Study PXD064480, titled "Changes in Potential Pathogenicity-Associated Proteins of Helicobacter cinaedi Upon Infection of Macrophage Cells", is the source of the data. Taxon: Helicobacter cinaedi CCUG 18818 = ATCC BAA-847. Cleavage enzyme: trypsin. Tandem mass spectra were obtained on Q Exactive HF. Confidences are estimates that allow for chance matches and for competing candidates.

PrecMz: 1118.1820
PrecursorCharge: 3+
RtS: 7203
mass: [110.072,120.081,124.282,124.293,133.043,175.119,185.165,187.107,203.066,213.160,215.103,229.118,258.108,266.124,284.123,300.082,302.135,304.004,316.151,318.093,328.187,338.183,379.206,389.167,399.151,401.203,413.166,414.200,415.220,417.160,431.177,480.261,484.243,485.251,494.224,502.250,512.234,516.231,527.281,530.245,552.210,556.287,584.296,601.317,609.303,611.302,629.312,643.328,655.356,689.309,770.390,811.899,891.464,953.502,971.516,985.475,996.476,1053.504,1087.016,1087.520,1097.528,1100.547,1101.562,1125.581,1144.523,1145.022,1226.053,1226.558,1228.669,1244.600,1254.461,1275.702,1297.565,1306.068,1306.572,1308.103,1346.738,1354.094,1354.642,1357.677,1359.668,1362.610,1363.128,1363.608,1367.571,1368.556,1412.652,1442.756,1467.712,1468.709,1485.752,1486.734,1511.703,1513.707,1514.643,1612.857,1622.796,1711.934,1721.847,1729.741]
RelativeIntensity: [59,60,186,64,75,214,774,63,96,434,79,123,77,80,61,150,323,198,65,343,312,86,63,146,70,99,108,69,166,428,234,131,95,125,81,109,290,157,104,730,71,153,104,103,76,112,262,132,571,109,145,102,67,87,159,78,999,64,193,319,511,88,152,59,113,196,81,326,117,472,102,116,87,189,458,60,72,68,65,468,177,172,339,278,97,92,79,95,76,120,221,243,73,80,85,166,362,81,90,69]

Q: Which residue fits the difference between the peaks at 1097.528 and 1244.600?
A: The two peaks differ by 147.072; this matches phenylalanine (F), residue mass 147.068.

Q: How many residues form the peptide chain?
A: The peptide has 28 residues.

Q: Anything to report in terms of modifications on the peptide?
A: Yep: carbamidomethylation on C8 and carbamidomethylation on C13.

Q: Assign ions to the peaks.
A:
996.476,y8
185.165,a2
530.245,b5
655.356,y5
1097.528,y9
1244.600,y10
1357.677,y11
1306.572,y21++ 13C
213.160,b2
417.160,internal DSDV
1622.796,y13
318.093,internal DSD
302.135,internal SDV
1087.520,y18++ 13C
328.187,b3
512.234,b5-H2O
629.312,b6
431.177,internal LDSD
1485.752,y12
175.119,y1
1145.022,y19++ 13C
1087.016,y18++
1306.068,y21++
1362.610,y22++
415.220,b4
556.287,y4
300.082,internal DSD-H2O
770.390,y6
485.251,y3
229.118,internal LD
1468.709,y12-NH3
1144.523,y19++
611.302,b6-H2O
502.250,a5
601.317,a6
811.899,y13++
203.066,internal DS
1721.847,y14
1297.565,y21-NH3++
338.183,y2
1226.053,y20++
266.124,internal HQ
215.103,internal DV
1467.712,y12-H2O
133.043,imm C(cam)
552.210,internal IC[Carbamidomethyl]YD
1354.094,y22-NH3++
316.151,internal LDS
379.206,internal HQL
187.107,internal SV
284.123,internal SDV-H2O
120.081,imm F
110.072,imm H

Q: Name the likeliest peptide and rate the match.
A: VLDSDVIC[Carbamidomethyl]YDGFC[Carbamidomethyl]SVHQLFTPEDVAFYR
Confidence: 99%